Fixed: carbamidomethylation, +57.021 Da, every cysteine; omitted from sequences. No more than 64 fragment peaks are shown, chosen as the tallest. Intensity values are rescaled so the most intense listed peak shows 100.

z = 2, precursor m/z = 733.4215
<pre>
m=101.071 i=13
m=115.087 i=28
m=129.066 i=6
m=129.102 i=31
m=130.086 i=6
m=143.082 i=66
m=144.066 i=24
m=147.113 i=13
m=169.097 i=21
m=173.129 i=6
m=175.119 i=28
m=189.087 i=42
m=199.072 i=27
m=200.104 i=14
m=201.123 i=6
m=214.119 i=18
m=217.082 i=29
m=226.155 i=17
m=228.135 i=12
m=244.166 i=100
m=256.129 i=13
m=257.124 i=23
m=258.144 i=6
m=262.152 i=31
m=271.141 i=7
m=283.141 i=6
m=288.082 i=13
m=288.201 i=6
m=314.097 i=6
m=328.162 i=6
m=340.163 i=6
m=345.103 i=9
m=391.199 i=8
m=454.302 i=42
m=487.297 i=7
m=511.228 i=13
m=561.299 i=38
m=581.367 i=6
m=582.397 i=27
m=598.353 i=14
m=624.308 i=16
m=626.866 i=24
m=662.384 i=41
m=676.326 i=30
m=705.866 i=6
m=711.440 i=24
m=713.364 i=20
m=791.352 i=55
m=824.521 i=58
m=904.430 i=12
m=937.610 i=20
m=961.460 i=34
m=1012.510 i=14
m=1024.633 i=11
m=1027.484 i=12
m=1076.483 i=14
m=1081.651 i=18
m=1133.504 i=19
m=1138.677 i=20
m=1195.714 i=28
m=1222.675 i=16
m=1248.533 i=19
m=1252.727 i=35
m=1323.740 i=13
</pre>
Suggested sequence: AAAGGGGSIIEKPLPK
Probability correct: 99%
Modified residues: none
Elemental formula: C65H112N18O20
Monoisotopic mass: 1464.8300 Da
Protein's organism: Myxococcus xanthus
Measured neutral mass: 1464.828 Da
Residues whose order the peaks leave open: P13-L14
Fragment annotation: internal AG-CO at 101.071; a2 at 115.087; internal AG at 129.066; y1-H2O at 129.102; y1-NH3 at 130.086; b2 at 143.082; y1 at 147.113; internal SI-CO at 173.129; internal AAG at 200.104; internal SI at 201.123; b3 at 214.119; y2-H2O at 226.155; y2 at 244.166; internal AAGG at 257.124; internal EK at 258.144; b4 at 271.141; b5 at 328.162; y4 at 454.302; b8-H2O at 511.228; y5 at 582.397; y12 2+ at 598.353; b9-H2O at 624.308; y13 2+ at 626.866; y14 2+ at 662.384; y6 at 711.440; y7 at 824.521; y8 at 937.610; y9 at 1024.633; y10 at 1081.651; y11 at 1138.677; y12 at 1195.714; b14 at 1222.675; y13 at 1252.727
Probably mixed in: DTDGDGLDDGLESR/2 at m/z 732.81, with y1 at 175.119; b2 at 217.082; y2 at 262.152; y5 at 561.299; y6 at 676.326; y7 at 791.352; y9 at 961.460; y10 at 1076.483; y11 at 1133.504; y12 at 1248.533

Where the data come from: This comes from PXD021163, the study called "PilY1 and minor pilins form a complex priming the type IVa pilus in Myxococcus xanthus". Species sampled: Myxococcus xanthus DK 1622. Sample conditions: strain: DK1622 derivative. The proteins had been digested by trypsin. Mass spectrometer used: Q Exactive.